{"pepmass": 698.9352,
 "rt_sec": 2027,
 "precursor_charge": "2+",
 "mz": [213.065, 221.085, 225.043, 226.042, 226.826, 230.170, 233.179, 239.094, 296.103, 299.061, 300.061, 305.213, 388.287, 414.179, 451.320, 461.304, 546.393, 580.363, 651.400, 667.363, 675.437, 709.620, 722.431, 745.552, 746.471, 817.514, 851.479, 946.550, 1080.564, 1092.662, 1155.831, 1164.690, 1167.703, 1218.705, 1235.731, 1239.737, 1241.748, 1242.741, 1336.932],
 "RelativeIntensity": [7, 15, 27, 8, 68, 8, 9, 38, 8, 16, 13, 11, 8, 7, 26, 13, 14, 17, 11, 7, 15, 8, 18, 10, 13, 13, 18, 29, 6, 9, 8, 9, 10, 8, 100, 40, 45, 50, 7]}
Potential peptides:
  LK(tmtpro)EAAEK(tmtpro): secure, 99%
Molecular formula: C50[13C]14H111N11[15N]4O18
Monoisotopic mass: 1395.8583 Da
Precursor mass error: -1.7 ppm
Explained intensity: 25%
Backbone bonds with an ion: 5 of 6
Neutral mass: 1395.856 Da
Residues the ladder does not order: L1-K2
Identified fragments: y1+ (451.320), y2+ (580.363), y3+ (651.400), y4+ (722.431), y5+ (851.479), b2+ (546.393), b3+ (675.437), b4+ (746.471), b5+ (817.514), b6+ (946.550), cleaved tag (305.213)

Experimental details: Proteins were subjected to digestion with trypsin. Recorded on Orbitrap Fusion Lumos.